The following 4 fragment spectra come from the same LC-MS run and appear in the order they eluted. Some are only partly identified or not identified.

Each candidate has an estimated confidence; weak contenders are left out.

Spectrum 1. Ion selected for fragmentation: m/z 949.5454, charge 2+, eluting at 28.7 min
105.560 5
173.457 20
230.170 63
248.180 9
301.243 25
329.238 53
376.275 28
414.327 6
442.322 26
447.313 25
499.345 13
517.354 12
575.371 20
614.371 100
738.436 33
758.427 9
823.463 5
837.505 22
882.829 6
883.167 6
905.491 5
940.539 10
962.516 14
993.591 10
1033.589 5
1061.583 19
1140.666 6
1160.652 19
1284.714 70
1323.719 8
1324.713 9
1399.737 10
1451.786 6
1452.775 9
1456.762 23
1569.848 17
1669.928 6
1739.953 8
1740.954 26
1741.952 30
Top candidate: (tmt)-VIGN(deam)GSFGVVYQAK(tmt) [near certain, 99%]
Assigned peaks: 230.170 is cleaved tag, 301.243 is a1, 329.238 is b1, 376.275 is y1, 414.327 is a2, 442.322 is b2, 447.313 is y2, 499.345 is b3, 575.371 is y3, 614.371 is b4, 738.436 is y4, 758.427 is b6, 837.505 is y5, 905.491 is b7, 940.539 is parent-H2O++, 962.516 is b8, 993.591 is y7, 1033.589 is a9, 1061.583 is b9, 1140.666 is y8, 1160.652 is b10, 1284.714 is y10, 1323.719 is b11, 1324.713 is b11 13C, 1399.737 is y11, 1451.786 is b12, 1456.762 is y12, 1569.848 is y13

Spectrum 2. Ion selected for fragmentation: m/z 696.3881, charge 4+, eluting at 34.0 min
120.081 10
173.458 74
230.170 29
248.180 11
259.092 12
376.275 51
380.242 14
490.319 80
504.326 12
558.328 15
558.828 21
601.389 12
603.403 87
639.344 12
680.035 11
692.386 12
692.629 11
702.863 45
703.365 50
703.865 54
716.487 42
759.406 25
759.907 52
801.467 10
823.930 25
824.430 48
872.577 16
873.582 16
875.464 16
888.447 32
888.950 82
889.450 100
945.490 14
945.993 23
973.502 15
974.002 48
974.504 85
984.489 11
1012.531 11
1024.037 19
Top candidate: none found

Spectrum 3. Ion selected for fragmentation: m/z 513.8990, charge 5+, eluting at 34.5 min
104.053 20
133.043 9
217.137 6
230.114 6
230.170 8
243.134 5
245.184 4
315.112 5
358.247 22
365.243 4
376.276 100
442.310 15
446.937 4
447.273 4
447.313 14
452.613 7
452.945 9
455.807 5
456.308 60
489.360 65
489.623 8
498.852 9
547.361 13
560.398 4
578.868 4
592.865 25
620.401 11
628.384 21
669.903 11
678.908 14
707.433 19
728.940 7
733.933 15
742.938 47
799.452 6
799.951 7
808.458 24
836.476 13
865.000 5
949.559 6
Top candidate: (tmt)-AGK(tmt)PVIC(cam)ATQMLESMIK(tmt) via the M+1 peak [near certain, 99%]
Assigned peaks: 104.053 is immonium M, 133.043 is immonium C(cam), 230.114 is TQ internal, 230.170 is cleaved tag, 243.134 is LE internal, 245.184 is y2++, 358.247 is b3++, 376.276 is y1, 456.308 is b5++, 489.360 is y2, 592.865 is b7++, 620.401 is y3, 628.384 is b8++, 669.903 is b9-H2O++, 678.908 is b9++, 707.433 is y4, 733.933 is b10-H2O++, 742.938 is b10++, 799.452 is b11-H2O++, 799.951 is b11-NH3++, 808.458 is b11++, 836.476 is y5, 865.000 is b12++, 949.559 is y6

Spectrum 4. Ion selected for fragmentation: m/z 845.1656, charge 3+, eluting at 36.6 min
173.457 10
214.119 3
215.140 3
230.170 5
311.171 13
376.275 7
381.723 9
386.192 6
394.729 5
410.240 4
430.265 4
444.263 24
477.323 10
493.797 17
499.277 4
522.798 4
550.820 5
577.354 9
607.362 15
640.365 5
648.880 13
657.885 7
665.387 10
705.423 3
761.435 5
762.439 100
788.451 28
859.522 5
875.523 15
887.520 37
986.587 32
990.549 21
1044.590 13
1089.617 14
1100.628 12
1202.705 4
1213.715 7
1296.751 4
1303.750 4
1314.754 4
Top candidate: (tmt)-IFSPNVVNLTLVDLPGM(ox)TK(tmt) via the M+1 peak [toss-up, 45%]; else (tmt)-IFSPNVVNLTLVDLP(ox)GMTK(tmt) via the M+1 peak [toss-up, 45%]
Assigned peaks, taking the likeliest candidate: 230.170 is cleaved tag, 311.171 is PNV internal, 376.275 is y1, 410.240 is PNVV internal, 477.323 is y2, 577.354 is b3, 788.451 is b5, 859.522 is a6, 887.520 is b6, 986.587 is b7, 1100.628 is b8, 1213.715 is b9, 1296.751 is b10-H2O, 1314.754 is b10

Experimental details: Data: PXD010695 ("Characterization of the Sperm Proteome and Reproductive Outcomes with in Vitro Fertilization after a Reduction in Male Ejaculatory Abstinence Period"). Material from Homo sapiens was analysed. Experimental condition: material: sperm from semen; clinical group: normal. Enzymatic digestion was performed using trypsin. The instrument was Orbitrap Fusion, and the fragmentation method was HCD.